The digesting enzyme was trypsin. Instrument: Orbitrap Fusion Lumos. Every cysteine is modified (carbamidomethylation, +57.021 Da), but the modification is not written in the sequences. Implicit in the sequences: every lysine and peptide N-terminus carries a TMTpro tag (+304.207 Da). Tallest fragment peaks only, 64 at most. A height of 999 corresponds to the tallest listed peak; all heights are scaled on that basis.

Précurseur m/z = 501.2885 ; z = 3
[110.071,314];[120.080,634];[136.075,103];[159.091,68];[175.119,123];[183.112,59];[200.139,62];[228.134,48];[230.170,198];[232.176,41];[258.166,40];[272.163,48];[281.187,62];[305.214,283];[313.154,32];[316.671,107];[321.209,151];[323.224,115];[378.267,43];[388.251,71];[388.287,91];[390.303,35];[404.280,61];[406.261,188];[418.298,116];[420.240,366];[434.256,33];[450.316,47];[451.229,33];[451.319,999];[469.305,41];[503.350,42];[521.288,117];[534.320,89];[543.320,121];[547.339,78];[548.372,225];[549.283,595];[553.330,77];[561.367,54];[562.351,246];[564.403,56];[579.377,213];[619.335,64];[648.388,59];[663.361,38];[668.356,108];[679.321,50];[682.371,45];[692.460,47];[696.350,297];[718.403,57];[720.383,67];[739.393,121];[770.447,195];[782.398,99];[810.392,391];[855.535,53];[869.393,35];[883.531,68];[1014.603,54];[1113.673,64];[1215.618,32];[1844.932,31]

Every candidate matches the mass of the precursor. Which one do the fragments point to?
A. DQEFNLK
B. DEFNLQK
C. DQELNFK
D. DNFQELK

B

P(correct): 0.99
Peak identities: {"120.080": "imm(F)", "200.139": "internal NL-CO", "228.134": "internal NL", "305.214": "tag ion", "420.240": "b1", "451.319": "y1", "521.288": "a2", "549.283": "b2", "561.367": "y2-H2O", "562.351": "y2-NH3", "579.377": "y2", "668.356": "a3", "692.460": "y3", "696.350": "b3", "782.398": "a4", "810.392": "b4"}